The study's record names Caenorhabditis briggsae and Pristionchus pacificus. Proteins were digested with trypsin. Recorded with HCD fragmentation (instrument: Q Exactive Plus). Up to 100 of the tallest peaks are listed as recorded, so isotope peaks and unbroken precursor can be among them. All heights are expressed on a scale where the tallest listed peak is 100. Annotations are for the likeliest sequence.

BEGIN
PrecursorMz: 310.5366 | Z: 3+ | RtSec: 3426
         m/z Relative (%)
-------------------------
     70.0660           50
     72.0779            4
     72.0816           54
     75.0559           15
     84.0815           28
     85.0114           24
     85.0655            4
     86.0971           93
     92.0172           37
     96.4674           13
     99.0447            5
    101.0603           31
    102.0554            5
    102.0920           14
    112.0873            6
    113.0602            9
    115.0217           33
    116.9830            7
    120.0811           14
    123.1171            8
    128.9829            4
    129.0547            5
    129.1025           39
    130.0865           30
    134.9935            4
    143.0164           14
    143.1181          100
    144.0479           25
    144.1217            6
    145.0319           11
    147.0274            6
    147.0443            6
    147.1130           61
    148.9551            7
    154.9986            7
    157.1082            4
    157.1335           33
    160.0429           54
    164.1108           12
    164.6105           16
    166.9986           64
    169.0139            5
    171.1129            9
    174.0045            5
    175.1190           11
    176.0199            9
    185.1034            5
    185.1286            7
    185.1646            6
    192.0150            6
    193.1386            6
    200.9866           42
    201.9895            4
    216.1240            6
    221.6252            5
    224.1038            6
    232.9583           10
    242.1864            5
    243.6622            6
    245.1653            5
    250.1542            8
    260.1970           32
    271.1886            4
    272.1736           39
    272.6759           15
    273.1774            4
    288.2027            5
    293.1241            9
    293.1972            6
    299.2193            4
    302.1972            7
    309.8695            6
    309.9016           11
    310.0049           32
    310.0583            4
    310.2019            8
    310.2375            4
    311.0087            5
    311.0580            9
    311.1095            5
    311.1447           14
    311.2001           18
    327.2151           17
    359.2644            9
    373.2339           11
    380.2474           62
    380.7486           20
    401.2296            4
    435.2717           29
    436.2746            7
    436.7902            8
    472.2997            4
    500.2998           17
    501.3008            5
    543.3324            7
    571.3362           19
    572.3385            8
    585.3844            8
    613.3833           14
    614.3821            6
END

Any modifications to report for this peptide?
None.

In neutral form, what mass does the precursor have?
Result 928.588 Da; calc: (m/z − 1.00728) × 3.

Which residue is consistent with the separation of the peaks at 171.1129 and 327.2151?
A gap of 156.1022 fits arginine (R), residue mass 156.1011.

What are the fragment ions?
143.1181 is a2, 86.0971 is imm(L/I), 380.2474 is y6 2+, 147.1130 is y1, 72.0816 is imm(V), 70.0660 is imm(P), 129.1025 is y1-H2O, 260.1970 is y2, 130.0865 is y1-NH3, 84.0815 is imm(K-NH3), 380.7486 is y6 2+ 13C, 571.3362 is b5, 500.2998 is int RPFV, 327.2151 is b3, 120.0811 is imm(F), 164.1108 is b3 2+, 359.2644 is y3, 171.1129 is b2, 436.7902 is y7 2+, 572.3385 is b5 13C, 302.1972 is y5 2+, 112.0873 is imm(R-NH3), 144.1217 is a2 13C, 242.1864 is y2-H2O, 501.3008 is int RPFV 13C, 299.2193 is a3, 401.2296 is int RPF

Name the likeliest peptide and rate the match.
GIRPFVLK
Probability: 99%

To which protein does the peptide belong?
Receptor expression-enhancing protein (WBGene00278347, A0A2A6CCT6, Pristionchus pacificus), residues 144 to 151.